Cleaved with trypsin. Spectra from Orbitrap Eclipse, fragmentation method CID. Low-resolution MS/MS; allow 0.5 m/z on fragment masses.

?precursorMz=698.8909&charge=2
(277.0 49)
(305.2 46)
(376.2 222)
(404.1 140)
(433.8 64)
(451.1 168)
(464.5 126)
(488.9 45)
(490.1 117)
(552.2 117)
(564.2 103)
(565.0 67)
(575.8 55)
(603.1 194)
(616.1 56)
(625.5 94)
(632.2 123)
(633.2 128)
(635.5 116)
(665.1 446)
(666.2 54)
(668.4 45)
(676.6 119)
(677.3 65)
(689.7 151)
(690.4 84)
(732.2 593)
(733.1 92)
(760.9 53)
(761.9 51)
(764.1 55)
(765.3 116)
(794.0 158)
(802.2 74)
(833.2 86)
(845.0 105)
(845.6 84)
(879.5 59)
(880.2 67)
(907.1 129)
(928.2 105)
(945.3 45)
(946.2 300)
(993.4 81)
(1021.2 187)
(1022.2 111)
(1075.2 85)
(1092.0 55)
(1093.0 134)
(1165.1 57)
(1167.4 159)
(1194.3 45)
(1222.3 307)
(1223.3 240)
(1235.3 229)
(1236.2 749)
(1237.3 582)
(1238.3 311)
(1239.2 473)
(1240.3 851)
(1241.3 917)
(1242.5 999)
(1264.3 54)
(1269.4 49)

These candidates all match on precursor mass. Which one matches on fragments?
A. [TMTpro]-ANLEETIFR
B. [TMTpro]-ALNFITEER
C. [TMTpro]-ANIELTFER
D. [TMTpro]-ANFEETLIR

Candidate C. Ion matches (b and y): 10 for A, 6 for B, 14 for C and 6 for D.

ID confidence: 0.99
Interpreted peaks:
mz,ion
376.2,b(1)+
433.8,y(3)-NH3+
451.1,y(3)+
490.1,b(2)+
552.2,y(4)+
603.1,b(3)+
665.1,y(5)+
666.2,y(5)+ isotope
689.7,prec-H2O++
690.4,prec-NH3++
732.2,b(4)+
733.1,b(4)+ isotope
794.0,y(6)+
845.0,b(5)+
907.1,y(7)+
928.2,b(6)-H2O+
946.2,b(6)+
1021.2,y(8)+
1022.2,y(8)+ isotope
1075.2,b(7)-H2O+
1194.3,a(8)+
1222.3,b(8)+
1223.3,b(8)+ isotope